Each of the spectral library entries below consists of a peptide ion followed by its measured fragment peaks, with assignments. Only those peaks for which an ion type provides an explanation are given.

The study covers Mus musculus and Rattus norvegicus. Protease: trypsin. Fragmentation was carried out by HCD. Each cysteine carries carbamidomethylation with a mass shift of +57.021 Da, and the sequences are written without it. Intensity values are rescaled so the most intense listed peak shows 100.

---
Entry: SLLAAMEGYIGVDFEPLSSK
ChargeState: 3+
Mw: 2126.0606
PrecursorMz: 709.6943
productMz: [104.0530, 120.0808, 129.1019, 136.0754, 147.1129, 157.0967, 173.1282, 183.1492, 185.1282, 201.1225, 211.1434, 234.1456, 272.1233, 277.1177, 298.1750, 314.2066, 321.1753, 385.2017, 438.2693, 513.3056, 531.3120, 642.3461, 660.3566, 773.3840, 807.4196, 922.4493, 936.4487, 1021.5079, 1078.5370, 1191.6222]
height: [9, 31, 32, 45, 9, 9, 58, 7, 7, 46, 8, 11, 13, 9, 7, 19, 25, 7, 8, 7, 100, 16, 15, 11, 30, 55, 10, 11, 54, 13]
ann: ["Imm-M", "Imm-F", "y1-H2O", "Imm-Y", "y1", "internal GV", "a2", "internal PL-CO", "internal LA", "b2", "internal PL", "y2", "internal GVD", "internal FE", "internal PLS", "b3", "y3", "internal IGVD", "b5-H2O", "y5-H2O", "y5", "y6-H2O", "y6", "b8", "y7", "y8", "b9", "y9", "y10", "y11"]
Probability: 0.99

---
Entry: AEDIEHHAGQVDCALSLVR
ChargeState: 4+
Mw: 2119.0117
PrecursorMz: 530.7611
productMz: [102.0552, 110.0714, 133.0428, 173.0915, 175.1188, 274.1866, 387.2699, 474.3036, 544.7408, 587.3861, 594.2706, 651.7872, 731.8011]
height: [12, 53, 19, 14, 30, 14, 18, 100, 37, 41, 14, 40, 11]
ann: ["Imm-E", "Imm-H", "Imm-C(cam)", "a2", "y1", "y2", "y3", "y4", "b10 2+", "y5", "b11 2+", "b12 2+", "b13 2+"]
Probability: 0.99

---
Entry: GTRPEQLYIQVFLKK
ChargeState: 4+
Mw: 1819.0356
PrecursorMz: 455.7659
productMz: [101.0709, 120.0809, 129.1020, 130.0865, 131.0812, 136.0755, 147.1132, 228.1349, 242.1506, 242.1861, 249.1598, 275.2087, 277.1549, 315.1780, 335.1693, 388.2937, 405.2108, 438.2894, 513.2808, 519.8181, 535.3616, 541.2712, 634.4265, 669.3275, 745.4621, 762.4822, 782.4136, 875.5728]
height: [27, 43, 58, 15, 11, 100, 18, 11, 10, 15, 63, 23, 17, 24, 10, 13, 9, 11, 11, 12, 23, 41, 32, 39, 26, 38, 12, 15]
ann: ["Imm-Q", "Imm-F", "y1-H2O", "y1-NH3", "a2", "Imm-Y", "y1", "internal QV", "internal QL", "internal LK", "internal LY-CO", "y2", "internal LY", "b3", "b6 2+", "y3", "internal QLY", "y7 2+", "a5", "y8 2+", "y4", "b5", "y5", "b6", "y6-NH3", "y6", "b7", "y7"]
Probability: 0.99